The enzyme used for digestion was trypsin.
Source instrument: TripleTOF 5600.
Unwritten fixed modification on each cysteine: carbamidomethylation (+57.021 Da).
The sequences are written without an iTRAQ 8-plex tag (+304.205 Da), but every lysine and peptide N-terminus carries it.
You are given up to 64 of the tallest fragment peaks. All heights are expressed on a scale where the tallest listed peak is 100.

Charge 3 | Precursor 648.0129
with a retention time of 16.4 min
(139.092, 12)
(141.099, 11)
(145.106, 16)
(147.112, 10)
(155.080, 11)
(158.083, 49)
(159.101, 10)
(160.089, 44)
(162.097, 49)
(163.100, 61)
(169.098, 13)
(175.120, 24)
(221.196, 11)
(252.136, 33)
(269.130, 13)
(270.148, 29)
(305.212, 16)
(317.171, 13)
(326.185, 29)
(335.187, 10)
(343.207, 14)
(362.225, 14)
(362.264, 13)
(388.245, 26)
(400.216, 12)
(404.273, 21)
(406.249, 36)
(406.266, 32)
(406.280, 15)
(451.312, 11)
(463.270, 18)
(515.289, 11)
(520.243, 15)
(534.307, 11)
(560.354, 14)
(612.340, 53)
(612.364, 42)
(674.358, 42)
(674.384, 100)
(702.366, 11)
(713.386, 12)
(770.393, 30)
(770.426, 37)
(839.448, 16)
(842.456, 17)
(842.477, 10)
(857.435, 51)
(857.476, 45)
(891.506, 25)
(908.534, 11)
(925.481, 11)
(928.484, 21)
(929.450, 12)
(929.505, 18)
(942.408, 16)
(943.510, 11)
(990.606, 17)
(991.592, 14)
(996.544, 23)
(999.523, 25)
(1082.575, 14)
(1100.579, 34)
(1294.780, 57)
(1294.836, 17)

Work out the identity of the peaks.
- 175.12: y1 +R
- 343.21: y3 +PA
- 515.29: y5 +AT
- 612.34: y6 +P
- 713.39: y7 +T
- 770.43: y8 +G
- 857.44: y9 +S
- 928.48: y10 +A
- 999.52: y11 +A
- 1100.58: y12 +T
- 406.27: b1 +T
- 674.38: b4 +PGN
- 842.48: b6 +PA
- 943.51: b7 +T
- 326.19: y3-NH3
- 839.45: y9-H2O
- 1082.58: y12-H2O
- 996.54: b8-H2O
- 305.21: whole tag

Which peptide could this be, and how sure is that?
TPGNPATAASGTPATPAR (99%)